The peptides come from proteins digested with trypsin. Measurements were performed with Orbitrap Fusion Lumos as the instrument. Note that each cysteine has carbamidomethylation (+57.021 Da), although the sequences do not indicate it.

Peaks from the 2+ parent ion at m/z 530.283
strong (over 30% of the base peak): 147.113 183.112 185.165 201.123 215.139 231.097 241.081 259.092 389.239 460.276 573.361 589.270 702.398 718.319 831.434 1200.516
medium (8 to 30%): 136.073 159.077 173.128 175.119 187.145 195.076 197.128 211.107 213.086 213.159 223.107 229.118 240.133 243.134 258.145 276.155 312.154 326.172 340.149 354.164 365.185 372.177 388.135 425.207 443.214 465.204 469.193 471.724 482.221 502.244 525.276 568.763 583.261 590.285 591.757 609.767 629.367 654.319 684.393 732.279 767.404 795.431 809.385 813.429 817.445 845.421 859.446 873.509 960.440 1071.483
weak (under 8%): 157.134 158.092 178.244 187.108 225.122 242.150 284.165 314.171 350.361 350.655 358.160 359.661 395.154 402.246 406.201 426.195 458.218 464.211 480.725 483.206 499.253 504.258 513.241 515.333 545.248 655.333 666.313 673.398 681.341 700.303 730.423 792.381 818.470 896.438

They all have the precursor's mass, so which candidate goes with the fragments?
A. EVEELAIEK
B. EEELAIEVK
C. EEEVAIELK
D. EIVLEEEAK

Which one? A, EVEELAIEK. How many b and y ions does each candidate match? 8 for A, 3 for B, 5 for C and 3 for D.

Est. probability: 0.99
Labelled peaks:
ion	m/z
y1	147.113
a2	201.123
b2-H2O	211.107
b2	229.118
y2-H2O	258.145
y2	276.155
internal ELA	314.171
b3-H2O	340.149
b3	358.160
y3	389.239
internal EELA	443.214
y4	460.276
b4-H2O	469.193
y5	573.361
y6-H2O	684.393
y6	702.398
y7-H2O	813.429
Looks chimeric with: EEIEEEIESHM[+15.9949]AK [z=3] - b2 259.092, y3 365.185, b3 372.177, y4 502.244, y6 718.319, y8 960.440